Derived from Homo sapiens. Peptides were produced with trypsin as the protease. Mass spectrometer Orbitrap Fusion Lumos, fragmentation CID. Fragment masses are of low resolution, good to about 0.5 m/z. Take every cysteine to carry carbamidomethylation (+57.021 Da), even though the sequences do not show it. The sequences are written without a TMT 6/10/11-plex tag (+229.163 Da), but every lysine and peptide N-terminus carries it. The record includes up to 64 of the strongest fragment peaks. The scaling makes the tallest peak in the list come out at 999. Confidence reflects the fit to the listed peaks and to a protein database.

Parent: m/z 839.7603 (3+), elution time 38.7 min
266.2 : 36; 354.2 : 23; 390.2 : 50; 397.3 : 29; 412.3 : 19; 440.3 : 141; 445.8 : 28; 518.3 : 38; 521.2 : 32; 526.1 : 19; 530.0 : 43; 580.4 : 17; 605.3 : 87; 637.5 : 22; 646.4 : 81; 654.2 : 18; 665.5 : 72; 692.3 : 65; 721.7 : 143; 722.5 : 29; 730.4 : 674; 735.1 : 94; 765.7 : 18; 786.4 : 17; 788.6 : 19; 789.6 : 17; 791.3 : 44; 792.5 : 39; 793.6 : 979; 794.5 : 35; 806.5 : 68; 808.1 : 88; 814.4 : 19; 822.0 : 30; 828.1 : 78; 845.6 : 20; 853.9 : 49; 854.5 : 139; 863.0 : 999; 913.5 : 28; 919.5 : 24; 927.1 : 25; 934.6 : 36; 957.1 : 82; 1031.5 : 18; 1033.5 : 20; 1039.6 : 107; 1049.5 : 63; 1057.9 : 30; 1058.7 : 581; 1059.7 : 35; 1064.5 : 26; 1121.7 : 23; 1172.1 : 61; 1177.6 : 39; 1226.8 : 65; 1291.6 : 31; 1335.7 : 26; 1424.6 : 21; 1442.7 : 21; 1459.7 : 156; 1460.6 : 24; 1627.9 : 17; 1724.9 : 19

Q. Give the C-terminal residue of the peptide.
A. R = arginine.

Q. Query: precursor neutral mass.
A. A neutral mass of 2516.259 Da follows from (m/z − 1.00728) × 3.

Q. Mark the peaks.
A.
y3 390.2
b5++ 397.3
a2 412.3
b2 440.3
y4 518.3
y5 605.3
y11++ 646.4
b4 665.5
y6 692.3
y13-H2O++ or y13-NH3++ 721.7
y13++ 730.4
b12++ 735.1
b13++ 792.5
b5 793.6
b5 13C 794.5
y7 806.5
y16++ 863.0
b15++ 913.5
y17++ 927.1
y8 934.6
b16++ 957.1
y19++ 1039.6
y9 1049.5
b8 1058.7
b8 13C 1059.7
b19++ 1121.7
b20++ 1172.1
y10 1177.6
b10 1226.8
y11 1291.6
y13-NH3 1442.7
y13 1459.7
y13 13C 1460.6
y16 1724.9

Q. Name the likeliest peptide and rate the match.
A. PLPQQPPAPANQDQNSSQNTR (very high, 99%)

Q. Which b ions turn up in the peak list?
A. b2, b4, b5, b8, b10, b12, b13, b15, b16, b19 and b20.

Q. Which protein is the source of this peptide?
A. B-cell CLL/lymphoma 9 protein (BCL9, O00512), residues 233 to 253.